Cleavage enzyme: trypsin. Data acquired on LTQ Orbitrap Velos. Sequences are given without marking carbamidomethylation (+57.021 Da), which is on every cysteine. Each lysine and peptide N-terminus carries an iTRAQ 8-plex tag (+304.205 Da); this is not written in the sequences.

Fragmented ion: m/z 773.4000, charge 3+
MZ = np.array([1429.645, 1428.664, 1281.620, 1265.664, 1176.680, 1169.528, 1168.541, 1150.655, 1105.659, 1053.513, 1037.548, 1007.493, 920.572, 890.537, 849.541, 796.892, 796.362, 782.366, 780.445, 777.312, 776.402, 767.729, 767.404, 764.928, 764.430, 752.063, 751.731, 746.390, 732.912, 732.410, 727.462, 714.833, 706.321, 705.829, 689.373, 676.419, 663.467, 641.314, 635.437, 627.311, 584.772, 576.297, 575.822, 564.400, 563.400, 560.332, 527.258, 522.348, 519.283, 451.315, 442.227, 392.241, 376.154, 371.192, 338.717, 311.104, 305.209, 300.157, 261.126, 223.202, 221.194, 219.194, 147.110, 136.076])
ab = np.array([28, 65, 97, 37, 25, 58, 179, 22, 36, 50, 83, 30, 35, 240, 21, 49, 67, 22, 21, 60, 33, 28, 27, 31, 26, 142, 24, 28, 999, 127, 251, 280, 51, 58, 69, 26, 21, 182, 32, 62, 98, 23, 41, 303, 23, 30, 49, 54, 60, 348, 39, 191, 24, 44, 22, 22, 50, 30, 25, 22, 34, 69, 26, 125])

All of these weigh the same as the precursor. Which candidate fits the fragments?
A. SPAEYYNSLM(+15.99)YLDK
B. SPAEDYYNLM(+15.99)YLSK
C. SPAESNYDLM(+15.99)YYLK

SPAESNYDLM(+15.99)YYLK, choice C.

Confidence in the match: 0.99
Matched peaks: 136.076 immonium Y, 261.126 int. LM(+15.99), 305.209 whole tag, 311.104 int. M(+15.99)Y, 376.154 int. DLM(+15.99), 392.241 b1, 451.315 y1, 519.283 y5++, 560.332 b3, 564.400 y2, 575.822 y6++, 689.373 b4, 727.462 y3, 752.063 parent-CH4SO+++, 767.404 parent-H2O+++, 767.729 parent-NH3+++, 776.402 b5, 890.537 y4, 1037.548 y5, 1053.513 b7, 1150.655 y6, 1168.541 b8, 1265.664 y7, 1281.620 b9, 1428.664 b10